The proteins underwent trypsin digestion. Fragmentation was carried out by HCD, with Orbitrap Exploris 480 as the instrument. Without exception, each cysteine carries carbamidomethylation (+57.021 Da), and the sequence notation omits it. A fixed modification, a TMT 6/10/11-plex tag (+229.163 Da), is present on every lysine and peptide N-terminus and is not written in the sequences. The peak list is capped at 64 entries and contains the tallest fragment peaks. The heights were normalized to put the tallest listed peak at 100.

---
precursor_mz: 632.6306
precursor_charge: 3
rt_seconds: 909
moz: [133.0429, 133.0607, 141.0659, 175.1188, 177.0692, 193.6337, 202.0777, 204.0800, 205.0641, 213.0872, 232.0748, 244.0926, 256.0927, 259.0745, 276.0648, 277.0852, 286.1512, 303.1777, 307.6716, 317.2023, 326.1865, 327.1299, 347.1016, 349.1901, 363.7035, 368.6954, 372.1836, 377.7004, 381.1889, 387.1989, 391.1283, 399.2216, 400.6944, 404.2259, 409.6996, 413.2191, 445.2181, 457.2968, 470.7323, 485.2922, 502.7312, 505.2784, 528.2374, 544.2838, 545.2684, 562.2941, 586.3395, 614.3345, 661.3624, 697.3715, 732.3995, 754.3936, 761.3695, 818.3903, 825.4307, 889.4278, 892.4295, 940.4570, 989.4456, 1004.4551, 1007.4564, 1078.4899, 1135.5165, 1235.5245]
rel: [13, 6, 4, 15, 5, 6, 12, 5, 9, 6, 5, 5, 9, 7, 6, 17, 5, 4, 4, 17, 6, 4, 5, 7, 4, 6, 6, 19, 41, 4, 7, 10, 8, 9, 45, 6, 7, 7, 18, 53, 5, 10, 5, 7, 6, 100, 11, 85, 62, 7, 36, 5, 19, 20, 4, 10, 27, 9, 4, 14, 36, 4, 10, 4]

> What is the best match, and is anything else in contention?
SPAEM(ox)GADCAVGTTQR, probability 0.99

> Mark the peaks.
562.2941 → y(5)
614.3345 → b(4)
661.3624 → y(6)
485.2922 → b(3)
732.3995 → y(7)
1007.4564 → y(9)
892.4295 → y(8)
818.3903 → b(6)
761.3695 → b(5)
277.0852 → int EM(ox)
317.2023 → b(1)
175.1188 → y(1)
1004.4551 → b(8)
133.0429 → immonium C(cam)
586.3395 → a(4)
1135.5165 → y(11)
889.4278 → b(7)
404.2259 → y(3)
205.0641 → int M(ox)G
940.4570 → b(8)-CH4SO
391.1283 → int M(ox)GAD
544.2838 → y(5)-H2O
259.0745 → int EM(ox)-H2O
697.3715 → b(5)-CH4SO
457.2968 → a(3)
276.0648 → int DC
545.2684 → y(5)-NH3
244.0926 → int GAD
754.3936 → b(6)-CH4SO
232.0748 → int CA
347.1016 → int ADC
177.0692 → int M(ox)G-CO
286.1512 → y(2)-NH3
204.0800 → int CA-CO
387.1989 → y(3)-NH3
303.1777 → y(2)
1235.5245 → b(10)
825.4307 → b(7)-CH4SO
1078.4899 → y(10)
989.4456 → y(9)-H2O

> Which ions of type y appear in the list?
y1, y2, y3, y5, y6, y7, y8, y9, y10 and y11.

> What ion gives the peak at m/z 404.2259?
Peak at m/z 404.2259, assigned y(3): the last 3 residues (TQR), charge 1+.

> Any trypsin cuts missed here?
No.

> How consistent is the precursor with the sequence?
Theoretical m/z = 632.6311, thus error = -0.9 ppm.